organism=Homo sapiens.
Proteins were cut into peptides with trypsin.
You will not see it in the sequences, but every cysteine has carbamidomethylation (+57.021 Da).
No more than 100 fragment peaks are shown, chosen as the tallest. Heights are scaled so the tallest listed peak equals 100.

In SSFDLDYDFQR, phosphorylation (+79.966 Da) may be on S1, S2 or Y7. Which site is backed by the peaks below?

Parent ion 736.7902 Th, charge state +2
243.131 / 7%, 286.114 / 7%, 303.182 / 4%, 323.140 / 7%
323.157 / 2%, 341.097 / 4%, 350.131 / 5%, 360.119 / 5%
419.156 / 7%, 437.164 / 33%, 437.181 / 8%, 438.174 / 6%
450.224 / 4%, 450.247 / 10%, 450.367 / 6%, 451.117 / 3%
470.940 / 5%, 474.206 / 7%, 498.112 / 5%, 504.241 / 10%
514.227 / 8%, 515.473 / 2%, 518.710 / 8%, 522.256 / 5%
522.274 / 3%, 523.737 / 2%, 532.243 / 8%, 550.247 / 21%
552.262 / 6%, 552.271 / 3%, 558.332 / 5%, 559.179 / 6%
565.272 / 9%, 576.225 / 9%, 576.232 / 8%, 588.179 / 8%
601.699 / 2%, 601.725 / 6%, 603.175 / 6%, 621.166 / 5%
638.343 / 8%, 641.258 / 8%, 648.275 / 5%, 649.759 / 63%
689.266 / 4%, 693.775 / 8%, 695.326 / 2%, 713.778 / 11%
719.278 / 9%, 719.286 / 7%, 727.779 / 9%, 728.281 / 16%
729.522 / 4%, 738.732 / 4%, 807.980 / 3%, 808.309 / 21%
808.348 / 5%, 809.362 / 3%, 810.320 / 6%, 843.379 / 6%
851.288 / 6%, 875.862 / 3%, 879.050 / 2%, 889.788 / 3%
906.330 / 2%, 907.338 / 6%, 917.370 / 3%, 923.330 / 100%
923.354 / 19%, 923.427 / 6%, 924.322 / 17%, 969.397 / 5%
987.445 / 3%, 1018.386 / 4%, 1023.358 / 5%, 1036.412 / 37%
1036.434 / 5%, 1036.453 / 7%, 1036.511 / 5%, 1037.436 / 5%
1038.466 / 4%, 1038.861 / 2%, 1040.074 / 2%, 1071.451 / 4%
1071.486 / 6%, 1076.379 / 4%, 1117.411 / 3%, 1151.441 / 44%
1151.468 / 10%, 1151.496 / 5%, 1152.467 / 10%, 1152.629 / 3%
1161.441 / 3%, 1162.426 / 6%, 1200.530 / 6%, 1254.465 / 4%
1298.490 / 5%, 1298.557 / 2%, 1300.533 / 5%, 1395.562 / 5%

The modification is on Y7: SSFDLDY(ph)DFQR. The modification must be on Y7, not on S2, to fit y9 2+ at 649.759, y6 at 923.330 and y8 at 1151.441. With the modification on Y7 there is a fit to y9 2+ at 649.759, y6 at 923.330 and y8 at 1151.441; with it on S1 there is not.

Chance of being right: 99%
Fragment ions:
mz,ion
923.330,y6
649.759,y9 2+
1151.441,y8
1036.412,y7
437.164,b4
550.247,b5
808.309,y5
728.281,prec-NH3 2+
450.247,y3
727.779,prec-H2O 2+
565.272,y4
576.225,y8 2+
518.710,y7 2+
532.243,b5-H2O
419.156,b4-H2O
522.256,a5
303.182,y2